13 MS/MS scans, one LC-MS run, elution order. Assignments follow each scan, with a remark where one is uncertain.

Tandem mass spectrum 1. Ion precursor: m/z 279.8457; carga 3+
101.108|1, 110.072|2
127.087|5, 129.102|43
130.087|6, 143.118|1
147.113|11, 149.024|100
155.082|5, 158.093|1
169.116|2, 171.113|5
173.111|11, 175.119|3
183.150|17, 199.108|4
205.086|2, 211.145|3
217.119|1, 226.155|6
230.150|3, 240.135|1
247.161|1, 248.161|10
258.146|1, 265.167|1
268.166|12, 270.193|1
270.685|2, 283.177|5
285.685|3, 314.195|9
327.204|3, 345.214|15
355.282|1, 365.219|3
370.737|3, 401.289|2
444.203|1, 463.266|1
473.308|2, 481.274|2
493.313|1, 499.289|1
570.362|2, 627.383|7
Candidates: {"PIGPKPTK": "confident, 99%"}
Formula: C39H68N10O10
Backbone bonds with an ion: 7 of 7
Taxon: Homo sapiens
Peak identities: 147.113 = y1 +K, 248.161 = y2 +T, 345.214 = y3 +P, 173.111 = y3^2+, 473.308 = y4 +K, 570.362 = y5 +P, 285.685 = y5^2+, 627.383 = y6 +G, 314.195 = y6^2+, 370.737 = y7^2+ +I, 211.145 = b2 +PI, 268.166 = b3 +G, 365.219 = b4 +P, 493.313 = b5 +K, 247.161 = b5^2+, 129.102 = y1-H2O, 130.087 = y1-NH3, 230.150 = y2-H2O, 327.204 = y3-H2O, 183.150 = a2, 283.177 = int. GPK, 101.108 = imm K

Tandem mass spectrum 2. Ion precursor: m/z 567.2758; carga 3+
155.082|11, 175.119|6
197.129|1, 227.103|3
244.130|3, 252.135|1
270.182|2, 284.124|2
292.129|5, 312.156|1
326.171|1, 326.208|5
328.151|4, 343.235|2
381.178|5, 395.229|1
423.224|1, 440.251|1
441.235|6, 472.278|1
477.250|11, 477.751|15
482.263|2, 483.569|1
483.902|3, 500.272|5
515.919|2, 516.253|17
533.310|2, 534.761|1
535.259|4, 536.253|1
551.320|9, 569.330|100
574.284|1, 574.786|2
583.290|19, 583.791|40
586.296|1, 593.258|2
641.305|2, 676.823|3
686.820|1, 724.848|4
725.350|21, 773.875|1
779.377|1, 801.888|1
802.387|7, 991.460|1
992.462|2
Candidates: {"PGPPADPDGGPRPQADR": "confident, 99%"}
Formula: C71H110N24O25
Backbone bonds with an ion: 8 of 16
Taxon: Homo sapiens
Cleavage: one end was not made by the enzyme
Peak identities: 175.119 = y1 +R, 586.296 = y5, 477.250 = y9^2+, 534.761 = y10^2+ +D, 583.290 = y11^2+ +P, 724.848 = y14^2+ +PAD, 483.569 = y14^3+, 515.919 = y15^3+ +P, 801.888 = y16^2+ +G, 155.082 = b2 +PG, 252.135 = b3 +P, 574.284 = y11-H2O^2+

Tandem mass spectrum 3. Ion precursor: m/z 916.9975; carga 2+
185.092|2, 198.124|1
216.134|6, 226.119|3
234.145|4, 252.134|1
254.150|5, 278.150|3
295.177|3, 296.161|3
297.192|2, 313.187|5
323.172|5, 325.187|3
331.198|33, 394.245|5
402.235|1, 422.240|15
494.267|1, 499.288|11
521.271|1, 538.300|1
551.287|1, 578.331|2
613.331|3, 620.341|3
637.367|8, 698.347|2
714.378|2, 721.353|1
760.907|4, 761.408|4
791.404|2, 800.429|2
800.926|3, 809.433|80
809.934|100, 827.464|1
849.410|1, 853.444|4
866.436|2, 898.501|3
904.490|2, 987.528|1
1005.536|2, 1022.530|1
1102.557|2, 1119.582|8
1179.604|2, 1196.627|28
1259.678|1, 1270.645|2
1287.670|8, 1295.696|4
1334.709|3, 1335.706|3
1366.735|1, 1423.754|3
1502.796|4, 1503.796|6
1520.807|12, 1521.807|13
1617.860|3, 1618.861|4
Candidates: {"SKPPGAVPSNALTNPAPSK": "confident, 99%"}
Formula: C80H133N23O26
Backbone bonds with an ion: 14 of 18
Taxon: Homo sapiens
Cleavage: one end was not made by the enzyme
Peak identities: 234.145 = y2 +SK, 331.198 = y3 +P, 402.235 = y4 +A, 499.288 = y5 +P, 613.331 = y6 +N, 714.378 = y7 +T, 827.464 = y8 +L, 898.501 = y9 +A, 1196.627 = y12 +PSN, 1295.696 = y13 +V, 1366.735 = y14 +A, 1423.754 = y15 +G, 1520.807 = y16 +P, 760.907 = y16^2+, 1617.860 = y17 +P, 809.433 = y17^2+, 216.134 = b2 +SK, 313.187 = b3 +P, 538.300 = b6 +PGA, 637.367 = b7 +V, 1334.709 = b14, 1502.796 = b16 +PA, 800.429 = b17^2+ +P, 1179.604 = y12-NH3, 800.926 = y17-NH3^2+, 198.124 = b2-H2O, 295.177 = b3-H2O, 296.161 = b3-NH3, 521.271 = b6-NH3, 620.341 = b7-NH3, 185.092 = int. PS, 226.119 = int. PGA, 252.134 = int. PPG, 323.172 = int. PPGA, 325.187 = int. PGAV, 422.240 = int. PPGAV, 761.408 = y16^2+ 13C, 809.934 = y17^2+ 13C, 1335.706 = b14 13C, 1503.796 = b16 13C, 1521.807 = y16 13C, 1618.861 = y17 13C

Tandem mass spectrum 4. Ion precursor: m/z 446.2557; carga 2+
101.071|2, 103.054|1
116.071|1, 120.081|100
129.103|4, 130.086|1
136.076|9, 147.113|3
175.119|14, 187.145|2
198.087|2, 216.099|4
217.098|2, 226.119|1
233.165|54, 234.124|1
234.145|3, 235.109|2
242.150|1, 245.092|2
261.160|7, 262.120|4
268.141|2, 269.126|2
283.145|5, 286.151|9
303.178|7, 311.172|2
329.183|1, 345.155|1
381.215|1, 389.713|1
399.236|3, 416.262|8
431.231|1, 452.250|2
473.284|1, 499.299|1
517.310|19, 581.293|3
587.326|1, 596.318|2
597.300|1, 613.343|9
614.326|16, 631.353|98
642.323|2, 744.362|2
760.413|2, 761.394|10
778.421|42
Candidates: {"LFNTLQR": "confident, 99%"}
Formula: C40H66N12O11
Backbone bonds with an ion: 6 of 6
Taxon: Homo sapiens
Cleavage: one end was not made by the enzyme
Peak identities: 175.119 = y1 +R, 303.178 = y2 +Q, 416.262 = y3 +L, 517.310 = y4 +T, 631.353 = y5 +N, 778.421 = y6 +F, 389.713 = y6^2+, 261.160 = b2 +LF, 286.151 = y2-NH3, 399.236 = y3-NH3, 499.299 = y4-H2O, 613.343 = y5-H2O, 614.326 = y5-NH3, 760.413 = y6-H2O, 761.394 = y6-NH3, 233.165 = a2, 198.087 = int. NT-H2O, 216.099 = int. NT, 234.124 = int. FN-CO, 242.150 = int. LQ, 262.120 = int. FN, 311.172 = int. NTL-H2O, 329.183 = int. NTL, 101.071 = imm Q, 120.081 = imm F

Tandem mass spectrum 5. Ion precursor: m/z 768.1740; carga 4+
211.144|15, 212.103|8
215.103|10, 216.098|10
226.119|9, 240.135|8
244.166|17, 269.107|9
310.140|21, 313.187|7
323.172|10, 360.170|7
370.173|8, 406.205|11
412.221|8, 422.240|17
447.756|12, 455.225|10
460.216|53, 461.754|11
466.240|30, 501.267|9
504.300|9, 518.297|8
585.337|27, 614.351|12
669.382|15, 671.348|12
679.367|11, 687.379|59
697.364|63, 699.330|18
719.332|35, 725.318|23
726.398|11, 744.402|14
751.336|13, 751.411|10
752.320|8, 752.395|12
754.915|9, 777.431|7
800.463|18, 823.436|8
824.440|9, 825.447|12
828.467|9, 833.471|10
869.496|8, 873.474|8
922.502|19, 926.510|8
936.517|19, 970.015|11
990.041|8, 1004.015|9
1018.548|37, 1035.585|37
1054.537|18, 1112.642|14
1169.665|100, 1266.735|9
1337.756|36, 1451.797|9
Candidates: {"LPTSSKPPGAVPSNALTNPAPSK(+57.02)LPINSTR": "tentative, 40%"}
Peak identities: 687.379 = y6, 800.463 = y7 +L, 1169.665 = y10 +PSK(+57.02), 585.337 = y10^2+, 1337.756 = y12 +PA, 669.382 = y12^2+, 1451.797 = y13 +N, 726.398 = y13^2+, 833.471 = y15^2+ +LT, 211.144 = b2 +LP, 614.351 = b6, 936.517 = b10, 1035.585 = b11 +V, 518.297 = b11^2+, 460.216 = y4-NH3, 212.103 = int. NP, 216.098 = int. TN, 226.119 = int. PGA, 313.187 = int. SKP, 323.172 = int. PPGA, 370.173 = int. PSNA, 412.221 = int. PINS, 422.240 = int. PPGAV, 501.267 = int. PTSSK

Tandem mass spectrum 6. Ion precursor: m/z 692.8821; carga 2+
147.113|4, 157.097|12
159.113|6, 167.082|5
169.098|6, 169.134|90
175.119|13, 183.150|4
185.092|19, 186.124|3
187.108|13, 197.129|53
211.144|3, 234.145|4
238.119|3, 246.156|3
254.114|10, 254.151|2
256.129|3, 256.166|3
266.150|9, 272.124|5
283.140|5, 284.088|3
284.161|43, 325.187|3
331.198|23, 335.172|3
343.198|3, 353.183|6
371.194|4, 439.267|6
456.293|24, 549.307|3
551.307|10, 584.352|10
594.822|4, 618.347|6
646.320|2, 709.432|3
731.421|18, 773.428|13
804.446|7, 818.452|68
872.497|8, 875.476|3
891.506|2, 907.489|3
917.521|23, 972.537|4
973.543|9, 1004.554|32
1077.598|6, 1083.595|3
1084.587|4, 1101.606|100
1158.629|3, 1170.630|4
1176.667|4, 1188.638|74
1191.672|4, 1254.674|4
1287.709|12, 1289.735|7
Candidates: {"PVSPSVSFQPLAR": "confident, 99%"}
Formula: C63H101N17O18
Backbone bonds with an ion: 11 of 12
Taxon: Homo sapiens
Cleavage: one end was not made by the enzyme
Peak identities: 175.119 = y1 +R, 246.156 = y2 +A, 456.293 = y4 +PL, 584.352 = y5 +Q, 731.421 = y6 +F, 818.452 = y7 +S, 917.521 = y8 +V, 1004.554 = y9 +S, 1101.606 = y10 +P, 551.307 = y10^2+, 1188.638 = y11 +S, 594.822 = y11^2+, 1287.709 = y12 +V, 197.129 = b2 +PV, 284.161 = b3 +S, 439.267 = y4-NH3, 1083.595 = y10-H2O, 1084.587 = y10-NH3, 1170.630 = y11-H2O, 266.150 = b3-H2O, 549.307 = b6-H2O, 169.134 = a2, 256.166 = a3, 157.097 = int. SP-CO, 159.113 = int. VS-CO, 167.082 = int. SP-H2O, 169.098 = int. VS-H2O, 183.150 = int. PL-CO, 185.092 = int. SP, 187.108 = int. VS, 211.144 = int. PL, 254.114 = int. SPS-H2O, 272.124 = int. SPS, 371.194 = int. VSPS, 646.320 = int. PSVSFQ

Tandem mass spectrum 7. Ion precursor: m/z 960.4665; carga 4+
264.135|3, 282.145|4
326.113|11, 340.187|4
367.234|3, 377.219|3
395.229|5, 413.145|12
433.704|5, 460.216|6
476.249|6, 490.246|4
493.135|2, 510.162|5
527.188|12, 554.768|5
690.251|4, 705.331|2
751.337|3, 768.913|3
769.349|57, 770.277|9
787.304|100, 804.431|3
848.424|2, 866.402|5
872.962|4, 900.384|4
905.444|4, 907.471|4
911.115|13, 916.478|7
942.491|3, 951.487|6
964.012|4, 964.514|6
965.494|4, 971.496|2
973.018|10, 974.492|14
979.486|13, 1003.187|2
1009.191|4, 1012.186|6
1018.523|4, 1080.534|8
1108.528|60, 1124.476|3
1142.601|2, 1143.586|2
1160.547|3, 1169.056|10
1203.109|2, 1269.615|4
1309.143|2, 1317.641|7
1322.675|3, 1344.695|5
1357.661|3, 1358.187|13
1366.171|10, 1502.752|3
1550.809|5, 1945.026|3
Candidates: {"TSDRPPDPLEPPSLPAERPGPPTPAAAHSIPYNSC(+47.98)R": "tentative, 40%"}
Peak identities: 326.113 = y2 +C(+47.98)R, 413.145 = y3 +S, 527.188 = y4 +N, 690.251 = y5 +Y, 787.304 = y6 +P, 900.384 = y7 +I, 1124.476 = y9 +HS, 1169.056 = y22^2+, 1317.641 = y25^2+ +PSL, 1366.171 = y26^2+ +P, 911.115 = y26^3+, 460.216 = b4, 769.349 = b7 +PPD, 866.402 = b8 +P, 433.704 = b8^2+, 979.486 = b9 +L, 490.246 = b9^2+, 1108.528 = b10 +E, 554.768 = b10^2+, 1502.752 = b14, 1203.109 = b23^2+, 1322.675 = b26^2+ +PAA, 1358.187 = b27^2+ +A, 951.487 = b28^3+ +H, 510.162 = y4-NH3, 770.277 = y6-NH3, 1160.547 = y22-NH3^2+, 1357.661 = y26-NH3^2+, 751.337 = b7-H2O, 1143.586 = b22-H2O^2+, 1080.534 = a10, 264.135 = int. PPS-H2O, 282.145 = int. PPS, 340.187 = int. PLE, 395.229 = int. PPSL

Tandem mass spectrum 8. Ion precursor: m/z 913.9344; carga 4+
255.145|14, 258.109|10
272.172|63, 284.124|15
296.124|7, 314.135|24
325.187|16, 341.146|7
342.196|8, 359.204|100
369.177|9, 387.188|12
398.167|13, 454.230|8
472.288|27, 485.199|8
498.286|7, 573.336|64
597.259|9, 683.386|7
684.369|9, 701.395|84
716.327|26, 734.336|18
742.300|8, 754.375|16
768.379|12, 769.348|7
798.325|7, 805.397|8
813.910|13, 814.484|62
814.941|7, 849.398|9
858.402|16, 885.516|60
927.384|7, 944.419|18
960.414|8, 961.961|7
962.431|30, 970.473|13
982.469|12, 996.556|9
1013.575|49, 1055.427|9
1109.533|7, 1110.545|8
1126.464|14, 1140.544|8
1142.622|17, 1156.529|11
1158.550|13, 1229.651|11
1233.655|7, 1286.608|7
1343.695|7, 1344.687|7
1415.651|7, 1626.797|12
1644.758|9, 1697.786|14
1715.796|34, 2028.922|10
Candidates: {"EKEPSYPM(+15.99)PVQE(-18.01)TQAPESPGENSEQALQTLSPR": "doubtful, 25%", "EKEPS(-18.01)YPM(+15.99)PVQETQAPESPGENSEQALQTLSPR": "doubtful, 15%", "EKEPSYPM(+15.99)PVQET(-18.01)QAPESPGENSEQALQTLSPR": "doubtful, 15%"}
Peak identities for the leading candidate: 272.172 = y2 +PR, 359.204 = y3 +S, 472.288 = y4 +L, 573.336 = y5 +T, 701.395 = y6 +Q, 814.484 = y7 +L, 885.516 = y8 +A, 1013.575 = y9 +Q, 1142.622 = y10 +E, 1229.651 = y11 +S, 1343.695 = y12 +N, 1626.797 = y15 +PGE, 813.910 = y15^2+, 970.473 = y18^2+ +PES, 387.188 = b3 +EKE, 734.336 = b6 +PSY, 255.145 = y2-NH3, 683.386 = y6-H2O, 684.369 = y6-NH3, 342.196 = y6-H2O^2+, 996.556 = y9-NH3, 498.286 = y9-H2O^2+, 805.397 = y15-NH3^2+, 961.961 = y18-NH3^2+, 369.177 = b3-H2O, 716.327 = b6-H2O, 960.414 = b8-H2O, 1110.545 = b10-CH4SO, 1156.529 = b10-H2O, 258.109 = int. EQ, 284.124 = int. PGE, 296.124 = int. EPS-H2O, 314.135 = int. EPS, 325.187 = int. PVQ, 341.146 = int. QE(-18.01)T, 398.167 = int. PGEN, 485.199 = int. PGENS, 1344.687 = y12 13C

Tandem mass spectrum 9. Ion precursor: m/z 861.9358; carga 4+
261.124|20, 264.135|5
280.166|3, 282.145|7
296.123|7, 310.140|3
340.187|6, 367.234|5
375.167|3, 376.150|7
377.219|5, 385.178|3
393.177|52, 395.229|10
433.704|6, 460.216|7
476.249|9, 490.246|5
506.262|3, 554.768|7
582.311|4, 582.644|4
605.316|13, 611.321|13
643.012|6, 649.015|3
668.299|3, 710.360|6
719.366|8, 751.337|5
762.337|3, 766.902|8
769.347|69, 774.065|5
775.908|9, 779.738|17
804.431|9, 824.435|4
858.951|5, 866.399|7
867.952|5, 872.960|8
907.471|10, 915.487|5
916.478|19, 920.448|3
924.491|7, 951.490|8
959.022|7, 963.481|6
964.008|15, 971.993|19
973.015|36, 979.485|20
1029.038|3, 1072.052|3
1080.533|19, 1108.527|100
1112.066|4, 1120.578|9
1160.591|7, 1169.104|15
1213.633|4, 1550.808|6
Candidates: {"TSDRPPDPLEPPSLPAERPGPPTPAAAHSIPYN": "fairly confident, 90%"}
Formula: C153H234N42O49
Backbone bonds with an ion: 12 of 32
Taxon: Homo sapiens
Cleavage: one end was not made by the enzyme
Peak identities: 296.123 = y2 +YN, 393.177 = y3 +P, 506.262 = y4 +I, 971.993 = y19^2+, 1072.052 = y21^2+ +SL, 1120.578 = y22^2+ +P, 1169.104 = y23^2+ +P, 779.738 = y23^3+, 460.216 = b4, 769.347 = b7 +PPD, 385.178 = b7^2+, 866.399 = b8 +P, 433.704 = b8^2+, 979.485 = b9 +L, 490.246 = b9^2+, 1108.527 = b10 +E, 554.768 = b10^2+, 951.490 = b28^3+, 375.167 = y3-H2O, 376.150 = y3-NH3, 1112.066 = y22-NH3^2+, 1160.591 = y23-NH3^2+, 751.337 = b7-H2O, 1080.533 = a10, 261.124 = int. PY, 264.135 = int. PPS-H2O, 282.145 = int. PPS, 310.140 = int. PPD, 340.187 = int. PLE, 395.229 = int. PPSL

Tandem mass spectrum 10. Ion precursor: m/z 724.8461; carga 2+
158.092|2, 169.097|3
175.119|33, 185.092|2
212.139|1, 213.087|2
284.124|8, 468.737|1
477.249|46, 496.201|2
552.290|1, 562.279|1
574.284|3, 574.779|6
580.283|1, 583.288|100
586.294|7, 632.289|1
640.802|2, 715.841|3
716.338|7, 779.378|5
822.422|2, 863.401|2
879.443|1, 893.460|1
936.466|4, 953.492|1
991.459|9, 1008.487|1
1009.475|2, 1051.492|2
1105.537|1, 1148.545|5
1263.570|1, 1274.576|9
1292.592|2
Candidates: {"PADPDGGPRPQADR": "fairly confident, 90%"}
Formula: C59H93N21O22
Backbone bonds with an ion: 6 of 13
Taxon: Homo sapiens
Cleavage: one end was not made by the enzyme
Peak identities: 175.119 = y1 +R, 586.294 = y5, 953.492 = y9, 477.249 = y9^2+, 583.288 = y11^2+ +PD, 640.802 = y12^2+ +D, 169.097 = b2 +PA, 284.124 = b3 +D, 496.201 = b5 +PD, 863.401 = b9, 580.283 = b12^2+ +PQA, 1274.576 = b13 +D, 158.092 = y1-NH3, 822.422 = y7-NH3, 879.443 = y8-NH3, 936.466 = y9-NH3, 468.737 = y9-NH3^2+, 1051.492 = y10-NH3, 1148.545 = y11-NH3, 574.284 = y11-H2O^2+, 574.779 = y11-NH3^2+, 1263.570 = y12-NH3, 632.289 = y12-NH3^2+, 715.841 = precursor-H2O^2+, 716.338 = precursor-NH3^2+, 185.092 = int. DP-CO, 213.087 = int. DP

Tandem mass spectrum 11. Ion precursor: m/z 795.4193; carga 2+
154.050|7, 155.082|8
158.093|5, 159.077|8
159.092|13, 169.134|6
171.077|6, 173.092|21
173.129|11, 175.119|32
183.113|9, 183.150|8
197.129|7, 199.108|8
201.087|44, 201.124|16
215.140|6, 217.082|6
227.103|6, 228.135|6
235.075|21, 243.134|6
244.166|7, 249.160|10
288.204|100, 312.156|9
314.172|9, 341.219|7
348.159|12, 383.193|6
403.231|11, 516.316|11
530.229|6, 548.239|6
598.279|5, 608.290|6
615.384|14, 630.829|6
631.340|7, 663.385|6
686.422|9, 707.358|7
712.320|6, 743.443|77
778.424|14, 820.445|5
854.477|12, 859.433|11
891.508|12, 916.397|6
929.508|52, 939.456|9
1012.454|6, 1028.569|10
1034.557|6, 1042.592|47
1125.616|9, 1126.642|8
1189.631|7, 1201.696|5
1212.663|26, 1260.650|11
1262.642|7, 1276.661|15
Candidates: {"AEISM(+15.99)LE(+57.02)GAVLDIR": "fairly confident, 90%"}
Formula: C67H116N18O24S
Backbone bonds with an ion: 12 of 13
Taxon: Schistosoma japonicum
Peak identities: 175.119 = y1 +R, 288.204 = y2 +I, 403.231 = y3 +D, 516.316 = y4 +L, 615.384 = y5 +V, 686.422 = y6 +A, 743.443 = y7 +G, 929.508 = y8 +E(+57.02), 1042.592 = y9 +L, 1189.631 = y10 +M(+15.99), 1276.661 = y11 +S, 201.087 = b2 +AE, 314.172 = b3 +I, 548.239 = b5 +SM(+15.99), 158.093 = y1-NH3, 1212.663 = y11-CH4SO, 383.193 = b4-H2O, 530.229 = b5-H2O, 173.092 = a2, 173.129 = int. IS-CO, 183.113 = int. IS-H2O, 201.124 = int. IS, 215.140 = int. EI-CO, 228.135 = int. GAV, 235.075 = int. SM(+15.99), 243.134 = int. EI, 341.219 = int. GAVL, 348.159 = int. ISM(+15.99)

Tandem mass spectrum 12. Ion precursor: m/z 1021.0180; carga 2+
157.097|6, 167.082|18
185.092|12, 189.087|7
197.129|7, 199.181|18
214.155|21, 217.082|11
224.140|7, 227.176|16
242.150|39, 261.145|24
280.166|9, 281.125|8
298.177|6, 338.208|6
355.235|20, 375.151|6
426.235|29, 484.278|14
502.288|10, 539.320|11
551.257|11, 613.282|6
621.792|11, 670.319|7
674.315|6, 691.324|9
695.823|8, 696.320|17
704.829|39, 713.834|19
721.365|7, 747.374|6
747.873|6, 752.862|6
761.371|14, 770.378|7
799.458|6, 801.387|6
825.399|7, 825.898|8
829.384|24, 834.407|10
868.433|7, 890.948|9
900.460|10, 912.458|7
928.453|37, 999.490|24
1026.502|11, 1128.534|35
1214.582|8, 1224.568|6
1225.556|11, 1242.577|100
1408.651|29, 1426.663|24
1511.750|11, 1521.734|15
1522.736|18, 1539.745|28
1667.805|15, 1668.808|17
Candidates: {"SEGTFGIHVAENPSIQLLE": "confident, 99%"}
Formula: C90H141N23O31
Backbone bonds with an ion: 12 of 18
Taxon: Homo sapiens
Cleavage: one end was not made by the enzyme
Peak identities: 261.145 = y2 +LE, 502.288 = y4 +QL, 799.458 = y7 +PSI, 217.082 = b2 +SE, 375.151 = b4 +GT, 829.384 = b8, 928.453 = b9 +V, 999.490 = b10 +A, 1128.534 = b11 +E, 1242.577 = b12 +N, 621.792 = b12^2+, 670.319 = b13^2+ +P, 1426.663 = b14 +S, 713.834 = b14^2+, 1539.745 = b15 +I, 770.378 = b15^2+, 1667.805 = b16 +Q, 834.407 = b16^2+, 890.948 = b17^2+ +L, 484.278 = y4-H2O, 674.315 = b7-H2O, 1224.568 = b12-H2O, 1225.556 = b12-NH3, 613.282 = b12-NH3^2+, 1408.651 = b14-H2O, 704.829 = b14-H2O^2+, 1521.734 = b15-H2O, 761.371 = b15-H2O^2+, 825.399 = b16-H2O^2+, 825.898 = b16-NH3^2+, 189.087 = a2, 801.387 = a8, 900.460 = a9, 1214.582 = a12, 1511.750 = a15, 157.097 = int. PS-CO, 167.082 = int. PS-H2O, 185.092 = int. PS, 199.181 = int. LL-CO, 214.155 = int. IQ-CO, 227.176 = int. LL, 242.150 = int. IQ, 280.166 = int. PSI-H2O, 298.177 = int. PSI, 355.235 = int. IQL, 426.235 = int. PSIQ, 539.320 = int. PSIQL, 1522.736 = b15-H2O 13C, 1668.808 = b16 13C

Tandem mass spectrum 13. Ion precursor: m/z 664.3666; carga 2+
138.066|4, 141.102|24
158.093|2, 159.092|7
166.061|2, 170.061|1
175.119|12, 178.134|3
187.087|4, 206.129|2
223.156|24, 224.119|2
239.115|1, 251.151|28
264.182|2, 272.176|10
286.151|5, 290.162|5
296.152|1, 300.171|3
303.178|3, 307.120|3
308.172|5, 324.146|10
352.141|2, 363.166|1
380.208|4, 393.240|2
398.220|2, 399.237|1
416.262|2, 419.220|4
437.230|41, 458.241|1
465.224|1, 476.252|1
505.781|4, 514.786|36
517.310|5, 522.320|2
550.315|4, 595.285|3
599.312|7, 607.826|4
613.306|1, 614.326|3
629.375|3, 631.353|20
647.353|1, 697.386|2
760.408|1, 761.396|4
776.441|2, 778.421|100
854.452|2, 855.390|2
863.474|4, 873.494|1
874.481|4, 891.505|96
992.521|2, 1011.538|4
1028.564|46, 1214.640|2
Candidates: {"LWHLFNTLQR": "confident, 99%"}
Formula: C63H94N18O14
Backbone bonds with an ion: 9 of 9
Taxon: Homo sapiens
Cleavage: one end was not made by the enzyme
Peak identities: 175.119 = y1 +R, 303.178 = y2 +Q, 416.262 = y3 +L, 517.310 = y4 +T, 631.353 = y5 +N, 778.421 = y6 +F, 891.505 = y7 +L, 1028.564 = y8 +H, 514.786 = y8^2+, 1214.640 = y9 +W, 607.826 = y9^2+, 300.171 = b2 +LW, 437.230 = b3 +H, 550.315 = b4 +L, 697.386 = b5 +F, 158.093 = y1-NH3, 286.151 = y2-NH3, 399.237 = y3-NH3, 614.326 = y5-NH3, 760.408 = y6-H2O, 761.396 = y6-NH3, 873.494 = y7-H2O, 874.481 = y7-NH3, 1011.538 = y8-NH3, 505.781 = y8-H2O^2+, 599.312 = y9-NH3^2+, 419.220 = b3-H2O, 272.176 = a2, 522.320 = a4, 223.156 = int. HL-CO, 251.151 = int. HL, 296.152 = int. WH-CO, 324.146 = int. WH, 363.166 = int. FNT, 398.220 = int. HLF, 476.252 = int. LFNT, 159.092 = imm W

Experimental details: The sample was taken from Homo sapiens. Conditions of this sample: strain: HEK293; material: immunoprecipitated MAVS protein gel band; genotype: MAVS overexpression (plasmid transfection); time: 24 h after transfection; extract: MAVS immunoprecipitation, in-gel trypsin digest. The sample was digested using trypsin. Which instrument and fragmentation? Orbitrap Exploris 480 and HCD.